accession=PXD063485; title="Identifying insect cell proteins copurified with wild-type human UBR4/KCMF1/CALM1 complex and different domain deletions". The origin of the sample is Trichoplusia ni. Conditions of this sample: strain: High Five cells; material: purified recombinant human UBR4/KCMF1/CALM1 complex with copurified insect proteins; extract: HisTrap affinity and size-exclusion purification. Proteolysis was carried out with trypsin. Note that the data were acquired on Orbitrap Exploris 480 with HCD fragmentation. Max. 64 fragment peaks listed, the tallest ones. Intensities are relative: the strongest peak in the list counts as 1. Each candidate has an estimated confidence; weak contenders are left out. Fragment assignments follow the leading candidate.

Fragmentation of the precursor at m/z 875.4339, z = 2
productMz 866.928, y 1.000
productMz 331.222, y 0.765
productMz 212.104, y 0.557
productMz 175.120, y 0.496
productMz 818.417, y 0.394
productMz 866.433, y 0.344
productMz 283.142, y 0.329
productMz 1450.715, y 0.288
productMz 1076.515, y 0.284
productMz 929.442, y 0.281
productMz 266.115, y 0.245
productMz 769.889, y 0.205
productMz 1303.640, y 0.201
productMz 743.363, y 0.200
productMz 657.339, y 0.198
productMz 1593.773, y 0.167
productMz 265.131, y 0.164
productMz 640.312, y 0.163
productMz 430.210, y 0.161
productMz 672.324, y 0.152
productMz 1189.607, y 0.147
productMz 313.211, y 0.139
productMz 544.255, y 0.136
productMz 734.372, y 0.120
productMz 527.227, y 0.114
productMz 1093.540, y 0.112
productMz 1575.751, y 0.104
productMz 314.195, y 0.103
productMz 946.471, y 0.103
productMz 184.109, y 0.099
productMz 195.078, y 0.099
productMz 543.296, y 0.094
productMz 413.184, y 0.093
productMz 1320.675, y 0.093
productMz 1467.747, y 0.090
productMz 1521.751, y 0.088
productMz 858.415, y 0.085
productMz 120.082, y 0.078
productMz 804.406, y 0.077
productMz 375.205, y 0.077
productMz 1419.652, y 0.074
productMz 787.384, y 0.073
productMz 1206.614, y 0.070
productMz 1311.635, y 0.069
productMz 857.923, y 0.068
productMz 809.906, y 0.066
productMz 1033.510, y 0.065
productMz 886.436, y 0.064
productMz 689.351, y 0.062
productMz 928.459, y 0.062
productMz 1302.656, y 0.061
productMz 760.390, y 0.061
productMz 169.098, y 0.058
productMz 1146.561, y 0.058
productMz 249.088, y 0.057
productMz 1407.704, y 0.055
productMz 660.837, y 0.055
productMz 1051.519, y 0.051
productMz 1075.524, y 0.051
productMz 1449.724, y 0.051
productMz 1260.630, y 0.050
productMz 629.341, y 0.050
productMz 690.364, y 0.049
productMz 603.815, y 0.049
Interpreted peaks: y1 +R 175.120, y2 +R 331.222, y5 +GWD 689.351, y6 +A 760.390, y7 +W 946.471, y8 +F 1093.540, y9 +L 1206.614, y9(2+) 603.815, y10 +N 1320.675, y10(2+) 660.837, y11 +F 1467.747, y11(2+) 734.372, y12(2+) +A 769.889, y13(2+) +P 818.417, b2 +NP 212.104, b3 +A 283.142, b4 +F 430.210, b5 +N 544.255, b6 +L 657.339, b7 +F 804.406, b12 1419.652, b13 +R 1575.751, y2-H2O 313.211, y2-NH3 314.195, y5-NH3 672.324, y6-NH3 743.363, y7-H2O 928.459, y7-NH3 929.442, y8-H2O 1075.524, y8-NH3 1076.515, y9-NH3 1189.607, y10-H2O 1302.656, y10-NH3 1303.640, y11-H2O 1449.724, y11-NH3 1450.715, y12-NH3 1521.751, y13-NH3(2+) 809.906, b2-NH3 195.078, b3-H2O 265.131, b3-NH3 266.115, b4-NH3 413.184, b5-NH3 527.227, b6-NH3 640.312, b7-NH3 787.384, a2 184.109, a6 629.341, prec-H2O(2+) 866.433, prec-NH3(2+) 866.928, internal PA 169.098, internal FNL 375.205, internal PAFNL 543.296, internal PAFNLF 690.364, imm(F) 120.082
Match: NPAFNLFWAGWDRR [99%]
Mods: none
Formula: C83H112N24O19
Calculated mass: 1748.8536 Da
Precursor error: -0.2 ppm
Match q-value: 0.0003
Termini: one end was not made by the enzyme
Residues whose order the peaks leave open: G10-D12